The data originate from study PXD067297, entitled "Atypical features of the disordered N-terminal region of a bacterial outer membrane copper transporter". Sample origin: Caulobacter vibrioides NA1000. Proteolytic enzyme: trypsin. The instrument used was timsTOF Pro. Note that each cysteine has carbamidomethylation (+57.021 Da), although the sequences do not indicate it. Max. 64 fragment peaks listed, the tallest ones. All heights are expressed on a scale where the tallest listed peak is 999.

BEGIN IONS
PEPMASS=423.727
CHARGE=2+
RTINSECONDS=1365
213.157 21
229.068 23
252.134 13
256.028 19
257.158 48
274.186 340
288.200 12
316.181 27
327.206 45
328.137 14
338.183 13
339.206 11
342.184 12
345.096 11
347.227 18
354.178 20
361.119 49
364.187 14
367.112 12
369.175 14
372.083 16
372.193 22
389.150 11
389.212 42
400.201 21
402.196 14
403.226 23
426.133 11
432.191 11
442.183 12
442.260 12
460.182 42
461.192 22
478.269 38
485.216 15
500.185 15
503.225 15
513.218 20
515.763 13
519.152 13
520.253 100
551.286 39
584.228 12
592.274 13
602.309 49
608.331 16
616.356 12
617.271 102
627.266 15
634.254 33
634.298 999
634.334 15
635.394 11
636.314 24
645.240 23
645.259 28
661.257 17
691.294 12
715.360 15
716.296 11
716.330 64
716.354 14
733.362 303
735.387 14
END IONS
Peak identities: 274.186 (y2 +VR); 389.212 (y3 +D); 520.253 (y4 +M); 634.298 (y5 +N); 733.362 (y6 +V); 213.157 (b2 +LV); 327.206 (b3 +N); 257.158 (y2-NH3); 372.193 (y3-NH3); 503.225 (y4-NH3); 617.271 (y5-NH3); 715.360 (y6-H2O); 716.330 (y6-NH3); 361.119 (int NMD); 460.182 (int VNMD)
Top hit: LVNMDVR
Match confidence: very strong, 99%
Not ruled out: none
Modified residues: none
Molecular formula: C35H63N11O11S
Theoretical neutral mass: 845.4429 Da
Cleavages seen: 5 of 6
Protein: TonB-dependent receptor (CCNA_00210, A0A0H3C4Q2)
Position in protein: 742-748
Precursor neutral mass: 845.439 Da
Termini: one end was not made by the enzyme
Order not shown by the fragments: V6-R7